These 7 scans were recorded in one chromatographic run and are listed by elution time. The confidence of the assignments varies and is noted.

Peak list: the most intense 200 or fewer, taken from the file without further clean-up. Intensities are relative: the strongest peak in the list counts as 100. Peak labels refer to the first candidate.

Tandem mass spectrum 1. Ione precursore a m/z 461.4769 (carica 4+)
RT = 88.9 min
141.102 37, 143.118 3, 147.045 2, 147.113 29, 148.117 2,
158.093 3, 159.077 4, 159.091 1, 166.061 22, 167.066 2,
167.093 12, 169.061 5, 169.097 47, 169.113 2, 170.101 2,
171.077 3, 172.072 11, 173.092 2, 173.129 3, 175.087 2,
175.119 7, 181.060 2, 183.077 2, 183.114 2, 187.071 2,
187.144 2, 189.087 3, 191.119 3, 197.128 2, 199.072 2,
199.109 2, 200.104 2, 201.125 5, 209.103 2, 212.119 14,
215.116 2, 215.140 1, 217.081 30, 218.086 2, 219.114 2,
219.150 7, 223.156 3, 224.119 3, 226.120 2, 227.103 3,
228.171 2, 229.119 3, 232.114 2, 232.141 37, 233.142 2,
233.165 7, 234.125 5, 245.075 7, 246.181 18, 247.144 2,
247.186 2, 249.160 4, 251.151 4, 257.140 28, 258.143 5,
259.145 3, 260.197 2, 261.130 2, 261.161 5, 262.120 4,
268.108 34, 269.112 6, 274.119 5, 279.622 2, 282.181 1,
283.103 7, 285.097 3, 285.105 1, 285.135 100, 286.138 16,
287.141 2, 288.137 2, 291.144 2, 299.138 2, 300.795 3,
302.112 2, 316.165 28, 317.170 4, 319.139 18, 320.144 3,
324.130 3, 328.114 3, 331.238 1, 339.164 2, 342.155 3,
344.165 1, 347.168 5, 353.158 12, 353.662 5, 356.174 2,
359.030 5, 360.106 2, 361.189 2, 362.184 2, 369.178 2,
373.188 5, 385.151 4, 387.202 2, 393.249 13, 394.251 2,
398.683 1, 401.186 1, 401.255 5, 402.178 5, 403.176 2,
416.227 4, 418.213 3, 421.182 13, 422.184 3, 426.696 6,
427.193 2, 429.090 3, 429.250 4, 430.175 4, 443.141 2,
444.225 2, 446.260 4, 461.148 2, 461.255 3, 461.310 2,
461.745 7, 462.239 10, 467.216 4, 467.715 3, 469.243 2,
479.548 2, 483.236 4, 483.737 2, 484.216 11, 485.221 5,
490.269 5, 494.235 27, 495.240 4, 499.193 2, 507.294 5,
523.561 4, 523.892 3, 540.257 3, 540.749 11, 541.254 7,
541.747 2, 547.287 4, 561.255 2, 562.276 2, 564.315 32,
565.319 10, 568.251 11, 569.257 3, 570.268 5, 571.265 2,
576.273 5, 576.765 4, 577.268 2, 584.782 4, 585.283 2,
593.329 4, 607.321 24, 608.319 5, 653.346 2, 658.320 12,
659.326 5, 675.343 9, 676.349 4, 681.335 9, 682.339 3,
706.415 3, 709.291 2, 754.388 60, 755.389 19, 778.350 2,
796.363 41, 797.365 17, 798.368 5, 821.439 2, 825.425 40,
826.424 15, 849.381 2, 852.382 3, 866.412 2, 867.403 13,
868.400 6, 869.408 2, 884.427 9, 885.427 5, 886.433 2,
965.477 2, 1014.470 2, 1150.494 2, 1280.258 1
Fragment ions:
y1 147.113
y2 246.181
y3 393.249
y3²⁺ 197.128
y4 507.294
y5 564.315
b2 285.135
b4 568.251
b5²⁺ 353.158
b6 852.382
b6²⁺ 426.696
b7²⁺ 483.236
b8²⁺ 540.749
b9²⁺ 576.273
b12³⁺ 484.216
y2-H2O 228.171
y4-NH3 490.269
y5-NH3 547.287
y6-NH3 675.343
a2 257.140
a4 540.257
GNF internal 319.139
NFV internal 361.189
HPE(+57.02)-H2O internal 403.176
HPE(+57.02) internal 421.182
PE(+57.02)HFL internal 681.335
PE(+57.02)HFLD internal 796.363
y1+i 148.117
y2+i 247.186
a2+i 258.143
b2+i 286.138
b2+2i 287.141
GNF internal+i 320.144
b5²⁺+i 353.662
y3+i 394.251
HPE(+57.02) internal+i 422.184
b6²⁺+i 427.193
b7²⁺+i 483.737
b8²⁺+i 541.254
y5+i 565.319
b4+i 569.257
y6-NH3+i 676.349
PE(+57.02)HFL internal+i 682.339
PE(+57.02)HFLD internal+i 797.365
PE(+57.02)HFLD internal+2i 798.368
Best match: FHPE(+57.02)HFLDAQGNFVK
Posterior probability: 30%
Could also be: FHPEH(+57.02)FLDAQGNFVK (30%); FH(+57.02)PEHFLDAQGNFVK (10%); (+57.02)-FHPEHFLDAQGNFVK (5%); something unlisted (25%)
Precursor neutral mass: 1841.878 Da

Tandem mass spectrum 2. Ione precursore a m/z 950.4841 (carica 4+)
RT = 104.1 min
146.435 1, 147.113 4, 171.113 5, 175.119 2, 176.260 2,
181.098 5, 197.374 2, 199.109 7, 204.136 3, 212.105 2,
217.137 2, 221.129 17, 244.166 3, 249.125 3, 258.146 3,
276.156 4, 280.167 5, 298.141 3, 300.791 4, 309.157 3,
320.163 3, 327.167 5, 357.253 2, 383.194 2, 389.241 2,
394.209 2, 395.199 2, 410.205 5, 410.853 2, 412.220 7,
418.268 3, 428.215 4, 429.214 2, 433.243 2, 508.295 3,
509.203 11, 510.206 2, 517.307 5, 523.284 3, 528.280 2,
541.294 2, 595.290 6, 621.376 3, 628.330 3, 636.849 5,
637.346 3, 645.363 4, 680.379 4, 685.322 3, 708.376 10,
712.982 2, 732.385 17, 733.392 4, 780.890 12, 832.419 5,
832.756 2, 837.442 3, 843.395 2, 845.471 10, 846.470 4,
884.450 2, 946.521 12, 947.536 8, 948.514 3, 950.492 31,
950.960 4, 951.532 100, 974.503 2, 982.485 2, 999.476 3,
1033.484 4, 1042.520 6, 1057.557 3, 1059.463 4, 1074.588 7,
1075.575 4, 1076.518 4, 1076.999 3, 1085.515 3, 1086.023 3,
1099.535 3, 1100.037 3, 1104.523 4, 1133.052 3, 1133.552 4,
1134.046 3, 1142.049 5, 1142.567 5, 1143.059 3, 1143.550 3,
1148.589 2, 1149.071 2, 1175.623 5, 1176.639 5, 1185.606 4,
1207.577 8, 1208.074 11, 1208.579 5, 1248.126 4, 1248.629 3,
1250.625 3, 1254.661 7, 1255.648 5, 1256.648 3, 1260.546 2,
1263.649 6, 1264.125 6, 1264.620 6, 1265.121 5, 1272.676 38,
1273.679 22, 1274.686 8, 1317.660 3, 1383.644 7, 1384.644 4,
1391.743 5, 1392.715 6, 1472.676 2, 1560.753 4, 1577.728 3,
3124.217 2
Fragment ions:
y1 147.113
y2 276.156
y3 389.241
y5 517.307
y6 645.363
y7 732.385
y8 845.471
y9 946.521
y10 1074.588
y11 1175.623
y12 1272.676
y12²⁺ 636.849
b5 508.295
b6 621.376
b8 837.442
b9 974.503
b12 1317.660
b19²⁺ 999.476
b21²⁺ 1085.515
b22²⁺ 1142.049
b23²⁺ 1207.577
b24²⁺ 1264.125
y2-H2O 258.146
y6-NH3 628.330
y10-NH3 1057.557
y12-H2O 1254.661
y12-NH3 1255.648
b10-H2O²⁺ 528.280
b21-H2O²⁺ 1076.518
b22-H2O²⁺ 1133.052
PT-CO internal 171.113
PT-H2O internal 181.098
PT internal 199.109
PTQ-H2O internal 309.157
PTQ internal 327.167
PTQT internal 428.215
PTQT internal+i 429.214
y12²⁺+i 637.346
y7+i 733.392
y8+i 846.470
b21²⁺+i 1086.023
b22-H2O²⁺+i 1133.552
b22-H2O²⁺+2i 1134.046
b23²⁺+i 1208.074
b23²⁺+2i 1208.579
y12-NH3+i 1256.648
b24²⁺+i 1264.620
b24²⁺+2i 1265.121
y12+i 1273.679
y12+2i 1274.686
Best match: VISHAISEHVEDAGVH(+57.02)SGDATLMLPTQTISQGAIEK
Posterior probability: 60%
Could also be: something unlisted (40%)
Precursor neutral mass: 3797.907 Da

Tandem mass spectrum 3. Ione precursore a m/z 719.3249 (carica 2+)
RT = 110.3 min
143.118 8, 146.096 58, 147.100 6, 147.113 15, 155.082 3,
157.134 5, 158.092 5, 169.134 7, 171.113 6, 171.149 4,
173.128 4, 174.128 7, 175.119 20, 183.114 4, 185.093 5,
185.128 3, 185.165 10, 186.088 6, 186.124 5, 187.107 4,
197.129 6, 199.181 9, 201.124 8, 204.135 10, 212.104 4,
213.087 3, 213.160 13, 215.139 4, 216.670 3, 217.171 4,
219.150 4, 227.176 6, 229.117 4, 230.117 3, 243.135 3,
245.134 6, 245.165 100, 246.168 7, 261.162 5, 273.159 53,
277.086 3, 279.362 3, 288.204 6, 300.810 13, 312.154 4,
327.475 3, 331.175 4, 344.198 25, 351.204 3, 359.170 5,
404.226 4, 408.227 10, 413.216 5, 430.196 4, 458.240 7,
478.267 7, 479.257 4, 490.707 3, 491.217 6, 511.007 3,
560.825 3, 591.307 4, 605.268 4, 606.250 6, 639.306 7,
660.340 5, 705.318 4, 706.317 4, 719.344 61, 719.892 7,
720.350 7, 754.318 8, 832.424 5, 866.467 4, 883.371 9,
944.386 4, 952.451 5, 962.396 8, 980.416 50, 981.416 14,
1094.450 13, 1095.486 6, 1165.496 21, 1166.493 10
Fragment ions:
y1 147.113
y2 204.135
y3 351.204
y4 408.227
y5 479.257
y7 754.318
y8 883.371
y9 980.416
y9²⁺ 490.707
y10 1094.450
y11 1165.496
b2 273.159
b3 344.198
b4 458.240
y2-H2O 186.124
y2-NH3 187.107
y9-H2O 962.396
a2 245.165
AN-CO internal 158.092
AN internal 186.088
NP internal 212.104
a2+i 246.168
y9+i 981.416
y11+i 1166.493
Best match: (+26.02)-VFANPEDC(+57.02)AGFGK
Posterior probability: 85%
Could also be: something unlisted (15%)
Intensity explained: 47% | Source protein: Microsomal glutathione S-transferase 1 (Mgst1, P08011) | Precursor neutral mass: 1436.635 Da

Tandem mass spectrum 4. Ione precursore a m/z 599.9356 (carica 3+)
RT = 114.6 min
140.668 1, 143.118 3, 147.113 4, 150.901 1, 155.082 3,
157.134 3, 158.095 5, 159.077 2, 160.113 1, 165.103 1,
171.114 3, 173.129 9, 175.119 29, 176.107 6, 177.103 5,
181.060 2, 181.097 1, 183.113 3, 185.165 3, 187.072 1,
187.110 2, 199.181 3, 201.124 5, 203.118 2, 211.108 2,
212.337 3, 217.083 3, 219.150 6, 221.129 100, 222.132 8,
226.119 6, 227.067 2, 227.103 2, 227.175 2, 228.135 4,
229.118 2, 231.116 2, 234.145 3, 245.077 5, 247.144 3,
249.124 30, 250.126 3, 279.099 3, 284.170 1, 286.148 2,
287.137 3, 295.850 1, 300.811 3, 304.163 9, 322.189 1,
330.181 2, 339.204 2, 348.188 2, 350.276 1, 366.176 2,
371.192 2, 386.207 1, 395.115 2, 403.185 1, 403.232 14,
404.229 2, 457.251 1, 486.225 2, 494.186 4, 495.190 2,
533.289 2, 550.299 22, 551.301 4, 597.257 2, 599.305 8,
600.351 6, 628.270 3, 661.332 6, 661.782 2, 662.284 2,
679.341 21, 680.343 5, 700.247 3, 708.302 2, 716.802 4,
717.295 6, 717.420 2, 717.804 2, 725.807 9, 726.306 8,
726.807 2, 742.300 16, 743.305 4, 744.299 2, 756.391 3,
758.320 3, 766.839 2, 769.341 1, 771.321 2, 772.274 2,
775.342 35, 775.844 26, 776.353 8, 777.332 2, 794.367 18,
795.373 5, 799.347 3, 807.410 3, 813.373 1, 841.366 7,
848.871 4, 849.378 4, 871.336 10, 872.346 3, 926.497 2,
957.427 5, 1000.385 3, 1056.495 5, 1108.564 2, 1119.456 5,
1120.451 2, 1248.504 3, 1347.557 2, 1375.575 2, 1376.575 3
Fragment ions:
y1 175.119
y2 304.163
y3 403.232
y4 550.299
y5 679.341
y6 794.367
y7 957.427
y8 1056.495
y9²⁺ 597.257
y10²⁺ 661.782
y11²⁺ 725.807
y12²⁺ 775.342
y13²⁺ 848.871
b2 249.124
b3 348.188
b6 742.300
b7 841.366
b9 1119.456
b10 1248.504
y1-NH3 158.095
y2-H2O 286.148
y2-NH3 287.137
y3-NH3 386.207
y5-H2O 661.332
y6-NH3 777.332
y11-H2O²⁺ 716.802
y11-NH3²⁺ 717.295
y12-NH3²⁺ 766.839
b2-H2O 231.116
b3-H2O 330.181
a2 221.129
a7 813.373
VE-CO internal 201.124
VE-H2O internal 211.108
DE-CO internal 217.083
FV-CO internal 219.150
DE-H2O internal 227.067
VQ internal 228.135
VE internal 229.118
DE internal 245.077
FV internal 247.144
YD internal 279.099
QED(+21.98) internal 395.115
VQED(+21.98) internal 494.186
a2+i 222.132
b2+i 250.126
VQED(+21.98) internal+i 495.190
y4+i 551.301
y10²⁺+i 662.284
y5+i 680.343
y11²⁺+i 726.306
y11²⁺+2i 726.807
b6+i 743.305
y12²⁺+i 775.844
y6+i 795.373
y13²⁺+i 849.378
b9+i 1120.451
Best match: TFVQEDVYDEFVER with a sodium ion in place of a proton (+21.982 Da); the site is not settled
Posterior probability: 90%
Could also be: none in contention
Source protein: Aldehyde dehydrogenase, mitochondrial (Aldh2, P11884) | Precursor neutral mass: 1796.785 Da

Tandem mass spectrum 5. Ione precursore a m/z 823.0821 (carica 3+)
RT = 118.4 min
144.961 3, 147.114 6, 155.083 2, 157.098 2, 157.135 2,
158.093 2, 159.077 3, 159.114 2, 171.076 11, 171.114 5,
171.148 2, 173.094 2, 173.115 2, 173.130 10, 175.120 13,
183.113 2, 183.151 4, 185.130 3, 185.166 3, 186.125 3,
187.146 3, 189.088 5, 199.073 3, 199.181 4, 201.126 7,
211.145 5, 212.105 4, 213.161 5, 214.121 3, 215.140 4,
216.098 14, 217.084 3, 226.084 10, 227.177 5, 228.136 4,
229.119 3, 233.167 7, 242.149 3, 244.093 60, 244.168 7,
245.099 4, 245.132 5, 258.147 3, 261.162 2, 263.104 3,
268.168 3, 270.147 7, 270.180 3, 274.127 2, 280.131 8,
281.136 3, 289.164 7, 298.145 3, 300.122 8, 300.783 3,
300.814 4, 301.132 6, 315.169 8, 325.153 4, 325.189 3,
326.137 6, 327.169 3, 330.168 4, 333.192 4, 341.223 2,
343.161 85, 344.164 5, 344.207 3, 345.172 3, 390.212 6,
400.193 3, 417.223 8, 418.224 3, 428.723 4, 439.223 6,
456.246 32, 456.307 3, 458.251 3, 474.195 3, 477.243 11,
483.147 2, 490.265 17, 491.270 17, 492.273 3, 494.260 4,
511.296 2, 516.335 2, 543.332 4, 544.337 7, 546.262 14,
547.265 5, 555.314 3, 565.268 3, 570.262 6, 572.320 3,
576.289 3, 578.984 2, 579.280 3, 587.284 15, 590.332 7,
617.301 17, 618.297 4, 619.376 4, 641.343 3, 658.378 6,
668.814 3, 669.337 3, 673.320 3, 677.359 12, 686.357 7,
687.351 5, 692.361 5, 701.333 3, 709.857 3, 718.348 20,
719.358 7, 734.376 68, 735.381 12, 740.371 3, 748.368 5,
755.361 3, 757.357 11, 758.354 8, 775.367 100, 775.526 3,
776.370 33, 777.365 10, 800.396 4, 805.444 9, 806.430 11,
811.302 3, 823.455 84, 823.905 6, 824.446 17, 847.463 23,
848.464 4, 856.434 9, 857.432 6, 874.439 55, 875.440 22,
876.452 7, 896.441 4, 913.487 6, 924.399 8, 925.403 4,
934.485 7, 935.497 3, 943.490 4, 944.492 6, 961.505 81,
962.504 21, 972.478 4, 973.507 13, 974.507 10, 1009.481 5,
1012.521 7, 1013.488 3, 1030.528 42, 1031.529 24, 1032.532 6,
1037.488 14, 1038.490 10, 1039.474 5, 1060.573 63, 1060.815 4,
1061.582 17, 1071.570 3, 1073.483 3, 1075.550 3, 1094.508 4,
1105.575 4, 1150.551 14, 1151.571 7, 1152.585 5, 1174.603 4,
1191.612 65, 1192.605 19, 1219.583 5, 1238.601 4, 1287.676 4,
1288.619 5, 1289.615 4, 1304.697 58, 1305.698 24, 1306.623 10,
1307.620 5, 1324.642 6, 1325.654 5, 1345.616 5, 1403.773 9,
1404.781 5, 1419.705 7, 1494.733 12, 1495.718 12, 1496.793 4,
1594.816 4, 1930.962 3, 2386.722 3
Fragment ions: nothing assigned
Best match: not identified
Precursor neutral mass: 2466.224 Da

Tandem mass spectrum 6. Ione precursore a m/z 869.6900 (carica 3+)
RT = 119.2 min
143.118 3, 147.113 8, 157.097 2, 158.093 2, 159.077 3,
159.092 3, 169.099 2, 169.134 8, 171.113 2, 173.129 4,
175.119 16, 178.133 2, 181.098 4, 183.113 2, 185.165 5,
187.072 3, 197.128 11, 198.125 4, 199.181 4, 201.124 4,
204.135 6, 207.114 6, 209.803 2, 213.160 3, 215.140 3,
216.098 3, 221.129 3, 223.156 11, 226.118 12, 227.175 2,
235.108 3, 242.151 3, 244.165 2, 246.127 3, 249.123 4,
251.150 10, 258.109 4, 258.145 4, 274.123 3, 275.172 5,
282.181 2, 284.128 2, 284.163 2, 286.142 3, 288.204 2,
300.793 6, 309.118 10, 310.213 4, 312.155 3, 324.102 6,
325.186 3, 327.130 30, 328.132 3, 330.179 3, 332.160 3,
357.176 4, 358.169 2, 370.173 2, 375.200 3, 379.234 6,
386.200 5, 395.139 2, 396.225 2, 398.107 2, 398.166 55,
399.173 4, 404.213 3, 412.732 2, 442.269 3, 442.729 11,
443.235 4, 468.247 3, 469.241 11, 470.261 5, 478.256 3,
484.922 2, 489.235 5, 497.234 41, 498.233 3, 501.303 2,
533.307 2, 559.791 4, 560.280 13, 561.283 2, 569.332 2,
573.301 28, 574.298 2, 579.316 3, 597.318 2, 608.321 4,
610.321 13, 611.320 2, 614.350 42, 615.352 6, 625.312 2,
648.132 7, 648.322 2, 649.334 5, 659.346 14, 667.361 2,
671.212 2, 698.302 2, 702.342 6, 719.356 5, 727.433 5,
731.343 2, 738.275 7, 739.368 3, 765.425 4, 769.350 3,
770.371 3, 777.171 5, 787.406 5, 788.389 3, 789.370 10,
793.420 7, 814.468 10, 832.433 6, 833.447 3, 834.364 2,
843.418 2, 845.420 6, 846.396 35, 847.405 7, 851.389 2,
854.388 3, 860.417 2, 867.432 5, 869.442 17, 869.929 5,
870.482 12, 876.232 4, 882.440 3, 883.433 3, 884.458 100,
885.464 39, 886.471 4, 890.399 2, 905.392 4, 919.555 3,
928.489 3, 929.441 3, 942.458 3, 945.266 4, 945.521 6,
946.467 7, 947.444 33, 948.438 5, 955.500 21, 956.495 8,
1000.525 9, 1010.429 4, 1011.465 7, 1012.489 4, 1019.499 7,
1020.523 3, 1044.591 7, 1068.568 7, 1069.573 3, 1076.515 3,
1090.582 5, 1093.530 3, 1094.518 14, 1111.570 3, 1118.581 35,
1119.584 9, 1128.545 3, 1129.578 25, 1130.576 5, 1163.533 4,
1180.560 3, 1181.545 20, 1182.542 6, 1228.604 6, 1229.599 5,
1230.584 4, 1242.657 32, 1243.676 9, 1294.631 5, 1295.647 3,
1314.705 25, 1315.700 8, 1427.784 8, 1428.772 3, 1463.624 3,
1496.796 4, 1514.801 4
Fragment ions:
y1 175.119
y3 375.200
y4 489.235
y5 560.280
y6 659.346
y6²⁺ 330.179
y7 787.406
y8 884.458
y8²⁺ 442.729
y9 955.500
y9²⁺ 478.256
y10 1068.568
y11 1228.604
b2 324.102
b5 648.132
b6 777.171
b7 876.232
y1-NH3 158.093
y3-NH3 358.169
y7-NH3 770.371
y8-NH3 867.432
y9-H2O²⁺ 469.241
b8-H2O 945.266
LAP internal 282.181
ADV internal 286.142
PQV internal 325.186
APQV internal 396.225
y8²⁺+i 443.235
y5+i 561.283
y8+i 885.464
y8+2i 886.471
y9+i 956.495
y10+i 1069.573
y11+i 1229.599
Best match: YC(+57.02)VGDEVSMADVC(+57.02)LAPQVANAER + an iron(III) ion in place of three protons (+52.911 Da) (site open)
Posterior probability: 90%
Could also be: none in contention
Source protein: Maleylacetoacetate isomerase (Gstz1, P57113) | Precursor neutral mass: 2606.048 Da

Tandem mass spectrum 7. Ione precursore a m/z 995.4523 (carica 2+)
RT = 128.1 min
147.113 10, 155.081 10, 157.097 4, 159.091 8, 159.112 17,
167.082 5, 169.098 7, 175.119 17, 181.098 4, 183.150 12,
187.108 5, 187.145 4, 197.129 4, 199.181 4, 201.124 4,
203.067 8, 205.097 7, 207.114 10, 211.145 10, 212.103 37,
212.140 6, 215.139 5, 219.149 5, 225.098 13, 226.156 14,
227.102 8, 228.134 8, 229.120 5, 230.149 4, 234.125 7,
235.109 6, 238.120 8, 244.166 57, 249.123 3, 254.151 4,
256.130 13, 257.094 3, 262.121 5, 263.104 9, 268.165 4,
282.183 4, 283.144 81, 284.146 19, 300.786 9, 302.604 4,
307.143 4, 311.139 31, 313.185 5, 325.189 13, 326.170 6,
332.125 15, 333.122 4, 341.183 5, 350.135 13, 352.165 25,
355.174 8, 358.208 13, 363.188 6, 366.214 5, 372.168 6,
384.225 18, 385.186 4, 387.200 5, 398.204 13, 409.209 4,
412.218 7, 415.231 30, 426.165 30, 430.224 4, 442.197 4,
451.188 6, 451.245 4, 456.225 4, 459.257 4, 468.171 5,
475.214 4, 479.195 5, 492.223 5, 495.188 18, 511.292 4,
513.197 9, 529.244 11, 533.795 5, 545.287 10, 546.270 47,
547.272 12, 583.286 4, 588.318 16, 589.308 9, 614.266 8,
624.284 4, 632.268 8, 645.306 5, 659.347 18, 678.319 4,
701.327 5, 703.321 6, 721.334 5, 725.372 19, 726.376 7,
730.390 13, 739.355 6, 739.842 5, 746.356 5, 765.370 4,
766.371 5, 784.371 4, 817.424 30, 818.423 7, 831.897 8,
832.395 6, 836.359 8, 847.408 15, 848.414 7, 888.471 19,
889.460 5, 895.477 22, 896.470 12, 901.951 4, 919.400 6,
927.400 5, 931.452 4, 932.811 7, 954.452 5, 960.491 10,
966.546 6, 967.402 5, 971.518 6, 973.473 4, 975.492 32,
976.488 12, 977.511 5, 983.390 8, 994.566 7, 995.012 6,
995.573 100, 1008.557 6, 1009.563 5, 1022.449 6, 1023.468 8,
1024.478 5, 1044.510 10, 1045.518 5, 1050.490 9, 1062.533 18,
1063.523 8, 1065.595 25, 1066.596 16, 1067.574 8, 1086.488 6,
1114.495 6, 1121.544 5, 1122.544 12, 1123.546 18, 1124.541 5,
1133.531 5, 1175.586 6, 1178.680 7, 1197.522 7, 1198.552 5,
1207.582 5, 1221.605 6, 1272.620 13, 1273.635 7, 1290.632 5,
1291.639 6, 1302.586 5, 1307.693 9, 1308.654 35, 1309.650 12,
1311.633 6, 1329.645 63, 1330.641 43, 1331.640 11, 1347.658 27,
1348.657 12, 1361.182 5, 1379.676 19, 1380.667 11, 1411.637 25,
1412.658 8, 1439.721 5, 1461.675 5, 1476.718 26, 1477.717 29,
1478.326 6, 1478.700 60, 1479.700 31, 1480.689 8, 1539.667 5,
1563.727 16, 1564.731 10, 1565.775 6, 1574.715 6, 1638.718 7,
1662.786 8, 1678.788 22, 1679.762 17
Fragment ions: nothing assigned
Best match: no reliable match
Precursor neutral mass: 1988.890 Da

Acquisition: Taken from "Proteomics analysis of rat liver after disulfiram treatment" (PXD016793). The sample was prepared from Rattus norvegicus. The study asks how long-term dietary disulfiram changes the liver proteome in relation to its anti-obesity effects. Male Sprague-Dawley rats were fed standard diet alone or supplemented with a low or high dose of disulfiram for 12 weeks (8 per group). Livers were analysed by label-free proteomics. Recorded for this sample: strain: Sprague-Dawley; material: liver; treatment: disulfiram; dose: 100 mg/kg body weight; medium: standard diet; time: 12 weeks. Proteolysis: trypsin. Recorded with HCD fragmentation (instrument: Q Exactive).